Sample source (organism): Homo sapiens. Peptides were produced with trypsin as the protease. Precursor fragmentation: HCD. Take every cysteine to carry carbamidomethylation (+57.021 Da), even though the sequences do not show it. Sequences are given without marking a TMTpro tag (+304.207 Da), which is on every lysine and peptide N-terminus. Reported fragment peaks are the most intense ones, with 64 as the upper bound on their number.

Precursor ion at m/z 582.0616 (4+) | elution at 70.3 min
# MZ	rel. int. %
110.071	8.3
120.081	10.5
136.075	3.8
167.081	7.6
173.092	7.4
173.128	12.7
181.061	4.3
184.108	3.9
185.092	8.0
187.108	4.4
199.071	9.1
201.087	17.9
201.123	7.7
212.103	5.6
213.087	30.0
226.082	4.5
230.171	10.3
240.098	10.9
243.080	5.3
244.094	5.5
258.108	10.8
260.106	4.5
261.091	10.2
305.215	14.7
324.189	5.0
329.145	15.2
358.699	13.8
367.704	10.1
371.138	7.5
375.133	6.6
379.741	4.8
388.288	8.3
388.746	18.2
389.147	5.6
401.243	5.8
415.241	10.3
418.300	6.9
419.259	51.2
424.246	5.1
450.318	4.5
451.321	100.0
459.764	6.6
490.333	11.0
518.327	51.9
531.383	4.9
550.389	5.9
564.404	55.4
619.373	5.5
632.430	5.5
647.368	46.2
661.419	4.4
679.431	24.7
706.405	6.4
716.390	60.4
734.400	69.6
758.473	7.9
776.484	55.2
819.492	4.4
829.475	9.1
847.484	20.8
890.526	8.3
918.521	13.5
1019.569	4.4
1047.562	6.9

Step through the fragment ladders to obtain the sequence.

The precursor at m/z 582.0616, charge 4+, has a neutral mass of 2324.217 Da.

y series | from C-terminus | start H2O + H+ (19.018):
y1 451.321: +432.303 = K(+304.21)
y2 564.404: +113.083 = L/I
y3 679.431: +115.027 = D
y4 776.484: +97.053 = P
y5 890.526: +114.042 = N
y6 1019.569: +129.043 = E
Step from the last y ion to MH+: 1305.66 = residues not identified by this step

Here is the b series, read from the N-terminus and starting from a proton (1.007):
b1 419.259: +418.252 = N with the terminal +304.21
b2 518.327: +99.068 = V
b3 647.368: +129.041 = E
b4 734.400: +87.032 = S
b5 847.484: +113.084 = L/I
b6 918.521: +71.037 = A
b7 1047.562: +129.041 = E

b 1047.562 plus y 1019.569 differs from the neutral mass plus two protons by 259.10 = possibly C(+57.02) + V, or M + Q

The steps fix NVESLAE{259.10}ENPDLK, where a mass stands for residues that they leave open. Mass does not tell L from I, so L stands for either.

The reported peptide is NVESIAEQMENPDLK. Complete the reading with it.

259.10: QM, 259.099 by calculation
Total: 2324.218 Da calculated, 2324.217 Da from the precursor.

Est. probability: 99%
Assigned peaks: 173.092 internal AE-CO, 173.128 internal SI-CO, 184.108 internal NP-CO, 185.092 internal PD-CO, 201.087 internal AE, 201.123 internal SI, 212.103 internal NP, 213.087 internal PD, 226.082 internal EN-H2O, 240.098 internal EQ-H2O, 243.080 internal ME-H2O, 244.094 internal EN, 258.108 internal EQ, 260.106 internal QM, 261.091 internal ME, 305.215 intact tag, 329.145 internal AEQ, 371.138 internal EQM-H2O, 375.133 internal MEN, 379.741 y4-H2O++, 388.746 y4++, 389.147 internal EQM, 419.259 b1, 451.321 y1, 490.333 a2, 518.327 b2, 564.404 y2, 619.373 a3, 647.368 b3, 661.419 y3-H2O, 679.431 y3, 706.405 a4, 716.390 b4-H2O, 734.400 b4, 758.473 y4-H2O, 776.484 y4, 819.492 a5, 829.475 b5-H2O, 847.484 b5, 890.526 y5, 918.521 b6, 1019.569 y6, 1047.562 b7